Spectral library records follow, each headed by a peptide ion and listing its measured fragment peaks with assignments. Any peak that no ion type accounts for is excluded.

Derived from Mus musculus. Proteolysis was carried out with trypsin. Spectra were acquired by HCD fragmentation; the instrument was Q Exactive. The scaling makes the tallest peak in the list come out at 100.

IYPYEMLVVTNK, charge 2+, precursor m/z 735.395
102.055 (6%) = imm(E)
129.103 (29%) = y1-H2O
130.086 (8%) = y1-NH3
136.076 (96%) = imm(Y)
147.113 (13%) = y1
173.129 (4%) = internal-VT-CO
185.165 (6%) = internal-LV-CO
201.124 (5%) = internal-VT
213.160 (5%) = internal-LV
233.129 (66%) = internal-YP-CO
244.130 (5%) = y2-NH3
249.160 (100%) = a2
261.124 (34%) = internal-YP
261.156 (17%) = y2
277.155 (26%) = b2
293.114 (5%) = internal-YE
362.204 (18%) = y3
390.166 (28%) = internal-PYE
461.276 (16%) = y4
521.207 (12%) = internal-PYEM
560.343 (22%) = y5
597.317 (79%) = y10 2+
634.292 (15%) = internal-PYEML
673.427 (11%) = y6
678.847 (8%) = y11 2+
679.354 (8%) = y11 2+ isotope
733.359 (19%) = internal-PYEMLV
804.469 (17%) = y7
933.509 (29%) = y8
1096.570 (20%) = y9
1193.624 (49%) = y10
Probability: 99%

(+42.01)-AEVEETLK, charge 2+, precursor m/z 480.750
72.081 (21%) = imm(V)
74.061 (4%) = imm(T)
84.045 (14%) = imm(E-H2O)
84.081 (9%) = imm(K-NH3)
86.060 (12%) = a1
86.097 (100%) = imm(L/I)
102.055 (44%) = imm(E)
114.055 (34%) = b1
129.102 (14%) = y1-H2O
130.087 (6%) = y1-NH3
147.113 (16%) = y1
187.144 (9%) = internal-TL-CO
197.129 (6%) = internal-TL-H2O
201.124 (15%) = internal-EV-CO
211.108 (5%) = internal-EV-H2O
215.139 (6%) = internal-TL
229.119 (5%) = internal-EV
243.097 (16%) = b2
260.197 (5%) = y2
360.141 (3%) = internal-EET
361.244 (8%) = y3
490.289 (8%) = y4
601.316 (3%) = y5-H2O
619.331 (17%) = y5
718.398 (15%) = y6
829.420 (5%) = y7-H2O
847.438 (3%) = y7
Probability: 99%

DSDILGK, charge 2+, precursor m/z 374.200
60.045 (14%) = imm(S)
84.081 (21%) = imm(K-NH3)
86.097 (74%) = imm(L/I)
88.040 (85%) = a1
101.108 (3%) = imm(K)
129.102 (29%) = y1-H2O
130.087 (13%) = y1-NH3
143.118 (3%) = internal-LG-CO
147.113 (32%) = y1
171.113 (2%) = internal-LG
175.072 (96%) = a2
185.056 (20%) = b2-H2O
186.124 (15%) = y2-H2O
187.108 (4%) = y2-NH3
201.124 (17%) = internal-DI-CO
203.067 (33%) = b2
204.135 (100%) = y2
229.118 (13%) = internal-DI
298.139 (2%) = internal-SDI-H2O
300.083 (18%) = b3-H2O
316.149 (4%) = internal-SDI
317.219 (54%) = y3
318.094 (15%) = b3
399.222 (2%) = internal-DILG
403.181 (4%) = a4
413.168 (2%) = b4-H2O
430.303 (22%) = y4
431.178 (3%) = b4
545.330 (35%) = y5
632.364 (7%) = y6
Probability: 99%

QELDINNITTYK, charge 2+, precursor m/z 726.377
101.071 (24%) = a1
102.055 (8%) = imm(E)
129.103 (22%) = y1-H2O
130.087 (17%) = y1-NH3
136.076 (31%) = imm(Y)
147.113 (44%) = y1
201.124 (36%) = internal-LD-CO
228.135 (8%) = internal-IN
229.094 (8%) = internal-NN
229.118 (37%) = internal-LD
230.114 (48%) = a2
240.098 (34%) = b2-H2O
241.082 (28%) = b2-NH3
258.109 (66%) = b2
310.177 (37%) = y2
353.182 (13%) = b3-H2O
354.166 (23%) = b3-NH3
371.193 (18%) = b3
411.224 (36%) = y3
468.209 (25%) = b4-H2O
469.194 (44%) = b4-NH3
486.221 (7%) = b4
512.272 (59%) = y4
581.296 (8%) = b5-H2O
625.359 (13%) = y5
717.369 (100%) = prec-H2O 2+
739.400 (23%) = y6
809.380 (11%) = b7-H2O
810.371 (9%) = b7-NH3
836.416 (8%) = y7-NH3
853.443 (75%) = y7
923.452 (9%) = b8-NH3
966.526 (40%) = y8
1081.557 (48%) = y9
1194.640 (43%) = y10
Probability: 99%

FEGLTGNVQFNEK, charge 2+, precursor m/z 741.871
120.081 (100%) = imm(F)
129.103 (16%) = y1-H2O
130.086 (7%) = y1-NH3
143.118 (15%) = internal-GL-CO
147.113 (21%) = y1
171.113 (7%) = internal-GL
187.145 (11%) = internal-LT-CO
215.139 (11%) = internal-LT
228.134 (6%) = internal-VQ
249.124 (79%) = a2
258.145 (8%) = y2-H2O
272.160 (10%) = internal-GLT
277.118 (65%) = b2
334.140 (80%) = b3
390.202 (16%) = y3
419.230 (22%) = a4
447.220 (7%) = b4
537.267 (21%) = y4
648.297 (11%) = y5-NH3
665.325 (21%) = y5
732.858 (8%) = prec-H2O 2+
764.392 (11%) = y6
878.440 (13%) = y7
935.458 (43%) = y8
1019.473 (8%) = y9-NH3
1036.506 (66%) = y9
1206.611 (41%) = y11
Probability: 99%